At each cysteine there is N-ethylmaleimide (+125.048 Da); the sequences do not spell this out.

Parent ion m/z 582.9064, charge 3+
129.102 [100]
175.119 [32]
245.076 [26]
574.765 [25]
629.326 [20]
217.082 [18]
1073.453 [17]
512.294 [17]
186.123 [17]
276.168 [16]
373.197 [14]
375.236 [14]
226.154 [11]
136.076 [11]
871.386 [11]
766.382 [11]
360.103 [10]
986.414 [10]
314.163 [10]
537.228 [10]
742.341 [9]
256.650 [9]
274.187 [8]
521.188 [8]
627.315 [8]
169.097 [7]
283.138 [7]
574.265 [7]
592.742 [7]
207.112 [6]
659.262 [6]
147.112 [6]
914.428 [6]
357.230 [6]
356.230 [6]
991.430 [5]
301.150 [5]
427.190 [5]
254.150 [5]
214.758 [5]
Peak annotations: 169.097 b2-NH3, 175.119 y1, 186.123 b2, 217.082 int ES, 245.076 int DE, 256.650 y4(2+), 276.168 y2, 283.138 b3-H2O, 301.150 b3, 314.163 y5(2+), 360.103 int DED, 375.236 y3, 427.190 y7-H2O(2+), 512.294 y4, 537.228 y9(2+), 592.742 y10-H2O(2+), 627.315 y5, 659.262 y11(2+), 742.341 y6, 871.386 y7, 986.414 y8, 1073.453 y9
Sequence: GKDEDESDEDDHVTR (confident)
Mods: none
Chemical formula: C67H103N21O34
Precursor error: -0.1 ppm
Explained intensity: 51%
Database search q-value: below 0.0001
From protein: Histidine-rich calcium binding protein (Hrc, Q80W59)
Position in protein: 337-351

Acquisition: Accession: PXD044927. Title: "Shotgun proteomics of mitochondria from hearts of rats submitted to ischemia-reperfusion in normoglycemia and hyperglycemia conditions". Sample: Rattus norvegicus. Recorded for this sample: material: cardiac mitochondria; treatment: ex vivo ischemia-reperfusion; medium: hyperglycemic Krebs-Henseleit buffer. Proteins were subjected to digestion with trypsin. Which instrument? Q Exactive HF.